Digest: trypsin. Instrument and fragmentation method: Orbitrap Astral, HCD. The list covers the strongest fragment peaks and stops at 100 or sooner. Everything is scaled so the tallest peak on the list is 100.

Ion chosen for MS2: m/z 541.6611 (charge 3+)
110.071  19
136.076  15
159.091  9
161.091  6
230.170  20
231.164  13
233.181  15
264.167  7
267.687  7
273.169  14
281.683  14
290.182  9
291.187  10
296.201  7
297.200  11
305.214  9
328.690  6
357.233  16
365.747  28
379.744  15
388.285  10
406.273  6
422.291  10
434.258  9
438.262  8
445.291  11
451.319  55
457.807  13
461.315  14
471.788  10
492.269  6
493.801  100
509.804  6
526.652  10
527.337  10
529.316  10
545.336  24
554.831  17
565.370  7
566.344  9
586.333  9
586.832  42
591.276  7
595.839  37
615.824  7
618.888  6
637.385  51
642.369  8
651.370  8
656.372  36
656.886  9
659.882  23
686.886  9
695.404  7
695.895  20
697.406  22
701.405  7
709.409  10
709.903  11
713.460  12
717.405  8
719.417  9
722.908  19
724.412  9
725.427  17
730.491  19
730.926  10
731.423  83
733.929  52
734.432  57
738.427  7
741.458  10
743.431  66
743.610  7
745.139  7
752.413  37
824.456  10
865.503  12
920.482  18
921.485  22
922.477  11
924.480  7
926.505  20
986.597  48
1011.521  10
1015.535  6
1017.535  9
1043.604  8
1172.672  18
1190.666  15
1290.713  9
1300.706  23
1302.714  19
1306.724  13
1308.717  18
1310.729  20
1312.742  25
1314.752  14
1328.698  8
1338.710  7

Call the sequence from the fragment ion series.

In neutral form, the 3+ precursor at m/z 541.6611 has a mass of 1621.961 Da.

y ladder (C-terminus first), start = water + proton (19.018):
y1 451.319: +432.301 = K(+304.21)
y2 566.344: +115.025 = D
y3 637.385: +71.041 = A
y4 752.413: +115.028 = D
y5 865.503: +113.090 = L/I
Delta (MH+ - last y): 757.47 = an unresolved gap

For the b series, read from the N-terminus and start from a proton (1.007):
b1 461.315: +460.308 = R with the terminal +304.21
b? 986.597: +525.282 = an unresolved gap
b? 1172.672: +186.075 = tentatively W, or A + D, or E + G, order unknown
(MH+ - H2O) less the final b ion: 432.29 = K(+304.21)

From b 461.315, y 865.503 and the neutral mass: 297.16 = an unresolved gap

From these steps alone: [TMTpro]-R[297.16]LDADK[TMTpro]. Leu and Ile weigh the same, so both are written L.

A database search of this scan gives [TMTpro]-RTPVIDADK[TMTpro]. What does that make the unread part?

Gap 297.16 -> TPV (297.169)
The whole peptide comes to 1621.965 Da, against 1621.961 measured.

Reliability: confident
Fragment assignments:
  493.801 b6(2+)
  451.319 y1
  637.385 y3
  986.597 b6
  586.832 b8(2+)
  752.413 y4
  545.336 b2-NH3
  1172.672 b8
  379.744 b4(2+)
  273.169 b2-NH3(2+)
  461.315 b1
  281.683 b2(2+)
  231.164 b1(2+)
  865.503 y5
  741.458 b4-NH3
  529.316 b7(2+)
  566.344 y2
  305.214 intact tag
  1043.604 y7-H2O